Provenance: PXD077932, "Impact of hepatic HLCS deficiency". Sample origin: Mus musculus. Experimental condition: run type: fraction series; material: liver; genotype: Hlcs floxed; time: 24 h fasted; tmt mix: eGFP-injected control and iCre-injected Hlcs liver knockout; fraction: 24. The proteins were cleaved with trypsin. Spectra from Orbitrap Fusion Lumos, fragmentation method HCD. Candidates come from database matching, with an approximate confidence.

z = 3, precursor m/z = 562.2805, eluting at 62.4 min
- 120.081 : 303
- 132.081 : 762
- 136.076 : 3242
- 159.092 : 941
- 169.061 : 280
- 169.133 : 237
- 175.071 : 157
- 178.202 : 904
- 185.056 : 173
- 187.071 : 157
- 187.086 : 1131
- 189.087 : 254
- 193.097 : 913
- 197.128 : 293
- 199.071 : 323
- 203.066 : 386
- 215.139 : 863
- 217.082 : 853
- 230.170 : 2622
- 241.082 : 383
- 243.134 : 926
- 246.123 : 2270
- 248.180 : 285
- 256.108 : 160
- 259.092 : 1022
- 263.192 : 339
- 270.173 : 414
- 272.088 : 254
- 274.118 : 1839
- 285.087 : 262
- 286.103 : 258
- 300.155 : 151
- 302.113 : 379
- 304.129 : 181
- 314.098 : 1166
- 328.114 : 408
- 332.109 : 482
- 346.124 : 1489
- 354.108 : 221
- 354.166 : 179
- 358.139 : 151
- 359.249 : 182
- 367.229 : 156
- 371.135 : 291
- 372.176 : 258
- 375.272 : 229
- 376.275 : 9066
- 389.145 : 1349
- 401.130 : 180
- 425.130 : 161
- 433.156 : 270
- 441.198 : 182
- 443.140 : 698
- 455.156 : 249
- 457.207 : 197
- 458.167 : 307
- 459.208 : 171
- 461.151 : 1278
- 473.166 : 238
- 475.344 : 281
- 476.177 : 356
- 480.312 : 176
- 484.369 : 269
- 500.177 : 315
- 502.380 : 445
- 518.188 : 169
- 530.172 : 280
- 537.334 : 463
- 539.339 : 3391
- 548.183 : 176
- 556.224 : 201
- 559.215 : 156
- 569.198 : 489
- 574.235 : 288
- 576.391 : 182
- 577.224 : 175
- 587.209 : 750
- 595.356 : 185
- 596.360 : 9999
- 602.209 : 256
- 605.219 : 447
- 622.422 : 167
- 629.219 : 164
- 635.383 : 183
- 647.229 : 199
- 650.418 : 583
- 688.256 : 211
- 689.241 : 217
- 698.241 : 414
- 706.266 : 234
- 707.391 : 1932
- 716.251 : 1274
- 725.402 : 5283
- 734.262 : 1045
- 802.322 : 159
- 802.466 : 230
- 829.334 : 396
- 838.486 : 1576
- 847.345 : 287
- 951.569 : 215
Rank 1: SWDSEEILEGYK[TMT6plex] - 0.99
Mods: a TMT 6/10/11-plex tag on K12
Molecular formula: C73[13C]4H114N15[15N]O26
Calculated monoisotopic mass: 1683.8195 Da
Precursor mass error: +0.1 ppm
Matched intensity: 80%
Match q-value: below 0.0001
Protein: Asparagine--tRNA ligase, cytoplasmic (Nars1, Q8BP47)
Protein positions: 490-501
Organism: Mus musculus
Labelled peaks:
- Imm-Y, 136.08
- Imm-W, 159.09
- internal EG-H2O, 169.06
- internal DS-CO, 175.07
- internal DS-H2O, 185.06
- internal EG, 187.07
- internal SE-CO, 189.09
- internal SE-H2O, 199.07
- internal DS, 203.07
- internal EI-CO, 215.14
- internal SE, 217.08
- cleaved tag, 230.17
- internal EE-H2O, 241.08
- internal EI, 243.13
- a2, 246.12
- b2-H2O, 256.11
- internal EE, 259.09
- y2²⁺, 270.17
- b2, 274.12
- internal LEG, 300.16
- internal WD, 302.11
- internal DSE-H2O, 314.10
- internal SEE-H2O, 328.11
- internal DSE, 332.11
- internal SEE, 346.12
- internal EEI-H2O, 354.17
- y1-NH3, 359.25
- b3-H2O, 371.14
- internal EEI, 372.18
- y1, 376.28
- b3, 389.15
- b4-H2O, 458.17
- internal SEEI, 459.21
- internal DSEE, 461.15
- b4, 476.18
- internal WDSE, 518.19
- y2, 539.34
- a5, 577.22
- b5-H2O, 587.21
- y3, 596.36
- b5, 605.22
- a6, 706.27
- y4-H2O, 707.39
- b6-H2O, 716.25
- y4, 725.40
- b6, 734.26
- b7-H2O, 829.33
- y5, 838.49
- b7, 847.35
- y6, 951.57